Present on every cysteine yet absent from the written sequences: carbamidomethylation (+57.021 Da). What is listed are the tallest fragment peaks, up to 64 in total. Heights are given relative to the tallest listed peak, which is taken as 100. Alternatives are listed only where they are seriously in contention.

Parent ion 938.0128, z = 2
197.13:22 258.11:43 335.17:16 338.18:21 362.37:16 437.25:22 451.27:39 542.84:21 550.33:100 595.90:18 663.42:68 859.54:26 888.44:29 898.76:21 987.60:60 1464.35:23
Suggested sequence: ISHLVLPVQPVSSIEEQ
Probability correct: 90%
Could also be: -
Formula: C84H139N21O27; Theoretical neutral mass: 1874.0149 Da; Error: -2.1 ppm; Matched intensity: 79%; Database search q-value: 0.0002; Source protein: Torsin-1A-interacting protein 2 (TOR1AIP2, Q8NFQ8); Position in protein: 450-466; Protein's organism: Homo sapiens; Cleavage: one end was not made by the enzyme
Ion assignments: 888.44 y8 | 338.18 b3 | 451.27 b4 | 550.33 b5 | 663.42 b6 | 859.54 b8 | 987.60 b9 | 542.84 b10^2 | 258.11 y2-H2O | 197.13 PV internal

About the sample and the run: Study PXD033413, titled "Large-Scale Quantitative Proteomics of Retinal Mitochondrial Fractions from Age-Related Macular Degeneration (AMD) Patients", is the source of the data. The sample under study is from Homo sapiens. Peptides were produced with trypsin as the protease. Instrument = Orbitrap Fusion Lumos.